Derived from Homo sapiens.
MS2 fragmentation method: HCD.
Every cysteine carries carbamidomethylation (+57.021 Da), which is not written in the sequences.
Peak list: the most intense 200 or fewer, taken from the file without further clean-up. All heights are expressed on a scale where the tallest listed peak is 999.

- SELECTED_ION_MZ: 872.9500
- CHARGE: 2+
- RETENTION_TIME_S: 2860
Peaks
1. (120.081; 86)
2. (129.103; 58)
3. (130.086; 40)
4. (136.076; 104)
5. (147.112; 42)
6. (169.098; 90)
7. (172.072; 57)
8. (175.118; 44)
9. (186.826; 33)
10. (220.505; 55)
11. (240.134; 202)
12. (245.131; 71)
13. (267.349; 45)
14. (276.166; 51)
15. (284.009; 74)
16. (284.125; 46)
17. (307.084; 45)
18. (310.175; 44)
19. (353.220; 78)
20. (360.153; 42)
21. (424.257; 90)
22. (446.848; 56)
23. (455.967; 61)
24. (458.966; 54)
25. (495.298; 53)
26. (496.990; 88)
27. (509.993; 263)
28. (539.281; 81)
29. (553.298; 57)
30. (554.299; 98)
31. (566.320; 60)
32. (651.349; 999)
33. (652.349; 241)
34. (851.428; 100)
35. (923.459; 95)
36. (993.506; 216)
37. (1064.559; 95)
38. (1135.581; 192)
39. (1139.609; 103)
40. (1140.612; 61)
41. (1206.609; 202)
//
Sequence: GEPAALAAAAAAEPPFYK
Posterior probability: 0.99
PTMs: none | Precursor error: +1.3 ppm | Organism: Homo sapiens | Measured neutral mass: 1743.885 Da | Residues the ladder does not order: G1-P3, A4-L6, A12-E13, P15-F16
Peak annotations:
- 120.081: immonium F
- 129.103: y1-H2O
- 130.086: y1-NH3
- 136.076: immonium Y
- 147.112: y1
- 169.098: int. PA
- 240.134: int. PAA
- 284.125: b3
- 310.175: y2
- 353.220: int. PAAL
- 424.257: int. PAALA
- 539.281: b6
- 554.299: y4
- 651.349: y5
- 652.349: y5+i
- 851.428: y7
- 993.506: y9
- 1135.581: y11
- 1206.609: y12